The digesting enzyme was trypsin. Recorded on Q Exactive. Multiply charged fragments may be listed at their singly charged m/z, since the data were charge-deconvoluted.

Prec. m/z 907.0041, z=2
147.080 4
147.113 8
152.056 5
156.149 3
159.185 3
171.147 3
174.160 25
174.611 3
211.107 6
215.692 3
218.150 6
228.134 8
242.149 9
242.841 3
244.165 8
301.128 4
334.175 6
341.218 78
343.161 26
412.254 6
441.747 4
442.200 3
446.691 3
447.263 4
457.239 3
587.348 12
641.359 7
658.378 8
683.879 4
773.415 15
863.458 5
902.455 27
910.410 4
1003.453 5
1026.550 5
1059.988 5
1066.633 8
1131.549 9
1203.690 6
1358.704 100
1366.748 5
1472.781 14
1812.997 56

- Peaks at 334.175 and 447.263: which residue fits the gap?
  The separation is 113.088, consistent with leucine or isoleucine (L/I) at residue mass 113.084.

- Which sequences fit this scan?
  YGLIYHAQLITQAPPK
Confidence: 99%

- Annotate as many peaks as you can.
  {"147.113": "y1", "244.165": "y2", "341.218": "y3", "412.254": "y4", "641.359": "y6", "1066.633": "y10", "1203.690": "y11", "1366.748": "y12", "683.879": "y12++", "334.175": "b3", "447.263": "b4", "1472.781": "b13", "1812.997": "prec"}

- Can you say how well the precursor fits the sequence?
  m/z calculated: 907.0040. Resulting error: +0.1 ppm.

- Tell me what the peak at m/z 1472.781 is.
  The signal at m/z 1472.781 is annotated b13: the first 13 residues (YGLIYHAQLITQA), charge 1+.